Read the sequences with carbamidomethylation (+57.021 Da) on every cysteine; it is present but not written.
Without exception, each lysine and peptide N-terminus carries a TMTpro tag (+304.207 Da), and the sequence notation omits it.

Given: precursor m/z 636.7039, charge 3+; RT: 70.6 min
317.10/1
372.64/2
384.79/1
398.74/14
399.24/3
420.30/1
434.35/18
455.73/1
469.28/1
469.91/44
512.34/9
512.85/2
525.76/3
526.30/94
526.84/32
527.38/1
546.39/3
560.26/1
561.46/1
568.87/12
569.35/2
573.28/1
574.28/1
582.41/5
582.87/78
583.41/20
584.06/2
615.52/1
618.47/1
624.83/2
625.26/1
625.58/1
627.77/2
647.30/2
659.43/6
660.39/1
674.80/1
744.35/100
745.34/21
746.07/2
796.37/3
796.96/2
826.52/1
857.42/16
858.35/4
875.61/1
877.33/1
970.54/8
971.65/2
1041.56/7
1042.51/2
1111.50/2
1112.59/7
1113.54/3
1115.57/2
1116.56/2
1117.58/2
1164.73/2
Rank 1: QLLHAALIPSGADAAR (prob. 99%)
Elemental formula: C78[13C]7H143N23[15N]2O24
Calculated monoisotopic mass: 1907.0913 Da
Mass error: -0.8 ppm
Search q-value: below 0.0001
Source protein: D-alanyl-D-alanine carboxypeptidase (KY5_7512, A0A291QL29)
Organism: Streptomyces formicae
Stretches of unproven order: Q1-L2, S10-R16
Peak identities:
y7 647.30
y8 744.35
y8(2+) 372.64
y9 857.42
y10 970.54
y11 1041.56
y12 1112.59
b2 546.39
b3 659.43
b4(2+) 398.74
b5(2+) 434.35
b6(2+) 469.91
b7(2+) 526.30
b8 1164.73
b8(2+) 582.87
y11-18(2+) 512.34
b3+i 660.39
y8+i 745.34
y9+i 858.35
y10+i 971.65
y11+i 1042.51
y12+i 1113.54

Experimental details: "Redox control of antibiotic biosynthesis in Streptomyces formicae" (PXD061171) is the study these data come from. Sample from Streptomyces formicae. Experimental condition: material: whole-cell biomass; medium: SFM agar; time: 5 days growth. The peptides result from digestion with trypsin. Tandem mass spectra were obtained on Orbitrap Eclipse by means of CID fragmentation. MS2 resolution: low (0.5 m/z tolerance).